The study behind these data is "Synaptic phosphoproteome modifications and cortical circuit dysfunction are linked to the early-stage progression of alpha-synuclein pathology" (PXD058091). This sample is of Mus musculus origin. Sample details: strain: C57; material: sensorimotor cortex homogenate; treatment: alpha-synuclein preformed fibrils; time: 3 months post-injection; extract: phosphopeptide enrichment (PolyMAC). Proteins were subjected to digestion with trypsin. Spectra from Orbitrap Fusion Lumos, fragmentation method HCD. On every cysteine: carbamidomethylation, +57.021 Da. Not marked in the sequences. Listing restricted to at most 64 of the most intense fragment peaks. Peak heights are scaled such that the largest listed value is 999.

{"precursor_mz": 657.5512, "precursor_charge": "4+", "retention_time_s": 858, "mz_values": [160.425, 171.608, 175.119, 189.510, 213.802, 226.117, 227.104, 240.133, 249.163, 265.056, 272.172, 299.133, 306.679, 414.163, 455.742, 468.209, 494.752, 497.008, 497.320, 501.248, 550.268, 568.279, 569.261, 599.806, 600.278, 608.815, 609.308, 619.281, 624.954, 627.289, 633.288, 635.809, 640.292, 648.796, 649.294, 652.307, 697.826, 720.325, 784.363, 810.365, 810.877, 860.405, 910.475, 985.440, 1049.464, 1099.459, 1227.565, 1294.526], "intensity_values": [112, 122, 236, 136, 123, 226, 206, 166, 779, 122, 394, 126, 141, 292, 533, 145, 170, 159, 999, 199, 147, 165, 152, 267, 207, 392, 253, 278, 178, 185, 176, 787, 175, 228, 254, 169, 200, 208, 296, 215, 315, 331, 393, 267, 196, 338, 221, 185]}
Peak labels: 175.119 y1, 272.172 y2, 497.320 y4, 249.163 y4 2+, 306.679 y5 2+, 910.475 y9, 455.742 y9 2+, 501.248 b5, 784.363 b8, 1099.459 b11, 1227.565 b12, 810.365 b16-H3PO4 2+, 299.133 PGSG internal, 414.163 PGSGD internal, 468.209 PEPGS internal
Call: GASREPGEEADKPS[+79.9663]PEPGSGDPKPR (prob. 0.90)
PTMs: phosphorylation on S14; Formula: C105H168N33O44P; Calculated mass: 2626.1661 Da; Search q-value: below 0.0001; Source protein: Opioid growth factor receptor-like protein 1 (Ogfrl1, Q8VE52); Protein positions: 369-393; Precursor neutral mass: 2626.176 Da